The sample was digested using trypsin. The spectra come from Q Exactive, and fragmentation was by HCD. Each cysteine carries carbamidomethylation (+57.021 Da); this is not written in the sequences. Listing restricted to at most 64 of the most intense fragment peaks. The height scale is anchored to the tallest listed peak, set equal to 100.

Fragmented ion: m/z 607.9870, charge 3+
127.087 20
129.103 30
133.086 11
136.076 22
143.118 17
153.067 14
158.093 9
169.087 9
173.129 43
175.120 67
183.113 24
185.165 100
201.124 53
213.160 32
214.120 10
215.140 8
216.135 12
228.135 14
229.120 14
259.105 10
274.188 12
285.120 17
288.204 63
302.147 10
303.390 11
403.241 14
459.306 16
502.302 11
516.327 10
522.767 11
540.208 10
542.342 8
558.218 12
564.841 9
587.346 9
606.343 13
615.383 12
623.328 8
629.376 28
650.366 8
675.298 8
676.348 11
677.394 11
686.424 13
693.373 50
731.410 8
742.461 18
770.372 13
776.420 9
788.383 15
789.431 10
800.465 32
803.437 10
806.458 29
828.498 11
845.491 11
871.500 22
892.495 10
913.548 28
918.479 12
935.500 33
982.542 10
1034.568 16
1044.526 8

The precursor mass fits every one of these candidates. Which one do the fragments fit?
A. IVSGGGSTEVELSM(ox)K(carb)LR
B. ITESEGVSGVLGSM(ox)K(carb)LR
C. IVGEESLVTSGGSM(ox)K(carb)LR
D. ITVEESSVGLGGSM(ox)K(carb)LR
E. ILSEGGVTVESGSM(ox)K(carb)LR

Option A. Matched ions (b and y): 11 for A, 6 for B, 6 for C, 6 for D and 5 for E.

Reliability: 90%
Assignments: 175.12 = y1 +R, 288.20 = y2 +L, 459.31 = y3 +K(carb), 606.34 = y4 +M(ox), 693.37 = y5 +S, 806.46 = y6 +L, 935.50 = y7 +E, 1034.57 = y8 +V, 676.35 = y11 2+ +STE, 213.16 = b2 +IV, 788.38 = b9, 158.09 = y1-NH3, 542.34 = y4-CH4SO, 629.38 = y5-CH4SO, 742.46 = y6-CH4SO, 789.43 = y6-NH3, 871.50 = y7-CH4SO, 918.48 = y7-NH3, 770.37 = b9-H2O, 185.17 = a2, 173.13 = internal LS-CO, 183.11 = internal LS-H2O, 201.12 = internal LS, 229.12 = internal EV, 259.11 = internal SGGG